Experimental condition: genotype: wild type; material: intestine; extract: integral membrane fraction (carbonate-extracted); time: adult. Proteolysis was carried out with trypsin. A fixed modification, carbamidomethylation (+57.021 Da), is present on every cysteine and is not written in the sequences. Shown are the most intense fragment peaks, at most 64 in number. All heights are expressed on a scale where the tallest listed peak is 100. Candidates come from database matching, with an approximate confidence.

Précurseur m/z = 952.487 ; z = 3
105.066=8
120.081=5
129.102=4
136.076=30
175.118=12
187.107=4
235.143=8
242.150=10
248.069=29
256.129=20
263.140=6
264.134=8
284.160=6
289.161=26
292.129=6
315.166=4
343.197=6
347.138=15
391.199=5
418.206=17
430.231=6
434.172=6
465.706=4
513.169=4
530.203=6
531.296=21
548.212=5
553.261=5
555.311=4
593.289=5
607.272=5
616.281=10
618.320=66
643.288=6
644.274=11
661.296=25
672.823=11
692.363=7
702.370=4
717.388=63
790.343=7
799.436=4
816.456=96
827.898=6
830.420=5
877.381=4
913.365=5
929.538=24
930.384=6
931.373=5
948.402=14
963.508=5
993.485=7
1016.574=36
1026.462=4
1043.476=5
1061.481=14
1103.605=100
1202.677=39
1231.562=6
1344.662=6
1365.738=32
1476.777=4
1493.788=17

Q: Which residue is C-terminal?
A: R, that is, arginine.

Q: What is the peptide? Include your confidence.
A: SCVSNIESALSTLQYVSSIVVSLENR
Match confidence: 0.99

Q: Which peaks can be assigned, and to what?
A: 175.118 [y1+] | 289.161 [y2+] | 418.206 [y3+] | 618.320 [y5+] | 717.388 [y6+] | 816.456 [y7+] | 929.538 [y8+] | 1016.574 [y9+] | 1103.605 [y10+] | 1202.677 [y11+] | 1365.738 [y12+] | 1493.788 [y13+] | 248.069 [b2+] | 347.138 [b3+] | 434.172 [b4+] | 548.212 [b5+] | 661.296 [b6+] | 790.343 [b7+] | 948.402 [b9+] | 799.436 [y7-NH3+] | 1476.777 [y13-NH3+] | 530.203 [b5-H2O+] | 643.288 [b6-H2O+] | 644.274 [b6-NH3+] | 931.373 [b9-NH3+] | 1043.476 [b10-H2O+] | 1231.562 [b12-H2O+] | 187.107 [int. VS] | 235.143 [int. YV-CO] | 242.150 [int. LQ] | 263.140 [int. YV] | 264.134 [int. QY-CO] | 292.129 [int. QY] | 315.166 [int. SNI] | 343.197 [int. TLQ] | 391.199 [int. QYV] | 430.231 [int. STLQ] | 136.076 [immonium Y]

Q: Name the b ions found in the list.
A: b2, b3, b4, b5, b6, b7 and b9.